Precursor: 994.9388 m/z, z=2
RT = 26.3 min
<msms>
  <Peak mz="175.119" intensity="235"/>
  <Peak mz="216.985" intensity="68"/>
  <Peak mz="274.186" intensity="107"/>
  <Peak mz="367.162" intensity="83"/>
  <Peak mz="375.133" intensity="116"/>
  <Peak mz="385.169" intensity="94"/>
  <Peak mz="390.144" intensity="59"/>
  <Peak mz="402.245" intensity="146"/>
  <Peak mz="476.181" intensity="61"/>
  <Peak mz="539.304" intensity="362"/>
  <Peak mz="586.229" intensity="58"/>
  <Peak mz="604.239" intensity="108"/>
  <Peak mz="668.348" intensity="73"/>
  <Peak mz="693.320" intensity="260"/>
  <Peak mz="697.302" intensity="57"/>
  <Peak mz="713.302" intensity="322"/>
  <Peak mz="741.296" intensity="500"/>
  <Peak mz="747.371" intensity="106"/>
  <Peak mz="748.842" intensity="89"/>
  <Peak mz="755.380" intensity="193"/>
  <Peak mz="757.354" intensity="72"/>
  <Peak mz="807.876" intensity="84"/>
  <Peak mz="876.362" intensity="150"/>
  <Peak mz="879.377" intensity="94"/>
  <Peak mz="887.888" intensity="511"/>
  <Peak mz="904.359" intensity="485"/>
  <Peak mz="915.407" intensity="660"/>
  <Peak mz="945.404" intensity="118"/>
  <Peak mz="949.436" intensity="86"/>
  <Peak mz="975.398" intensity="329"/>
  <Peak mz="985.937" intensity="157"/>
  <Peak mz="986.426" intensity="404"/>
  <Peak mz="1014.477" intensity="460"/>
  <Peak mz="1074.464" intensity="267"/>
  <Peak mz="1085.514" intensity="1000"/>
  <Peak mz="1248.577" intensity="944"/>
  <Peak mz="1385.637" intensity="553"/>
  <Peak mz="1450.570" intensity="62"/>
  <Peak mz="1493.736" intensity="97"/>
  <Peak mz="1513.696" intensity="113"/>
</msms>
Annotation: 175.119 y1, 274.186 y2, 375.133 b3, 390.144 int. C[Carbamidomethyl]TQ, 402.245 y3, 476.181 b4, 539.304 y4, 586.229 b5-H2O, 604.239 b5, 668.348 y5, 693.320 y11(2+), 713.302 a6, 741.296 b6, 748.842 y12-NH3(2+), 755.380 y6, 757.354 y12(2+), 807.876 y13(2+), 876.362 a7, 879.377 y14-NH3(2+), 887.888 y14(2+), 904.359 b7, 915.407 y7, 945.404 y15(2+), 975.398 b8, 985.937 precursor-H2O(2+), 986.426 precursor-NH3(2+), 1014.477 y8, 1074.464 b9, 1085.514 y9, 1248.577 y10, 1385.637 y11, 1450.570 b12, 1513.696 y12
First choice: VDC[Carbamidomethyl]TQHYAVC[Carbamidomethyl]SEHQVR (prob. 0.99)
Formula: C81H125N27O28S2; Intensity explained: 94%; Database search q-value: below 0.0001; Protein match: Thioredoxin domain-containing protein 5 (Txndc5, Q91W90); Location: 231-246; Neutral mass: 1987.863 Da; Residues the ladder does not order: none

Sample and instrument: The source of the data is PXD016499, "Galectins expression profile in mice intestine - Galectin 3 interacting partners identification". Source organism: Mus musculus. Jejunum enterocyte lysates (Triton X-100/NP40); lactose-agarose pull-down with on-bead trypsin/LysC digestion, or Gal3-His Ni-NTA pull-down, SDS-PAGE band, in-gel digestion, StageTip desalting; nanoLC-MS/MS on Q Exactive HF-X or Orbitrap Fusion. Protein digestion was performed with trypsin. The fragments were produced by HCD.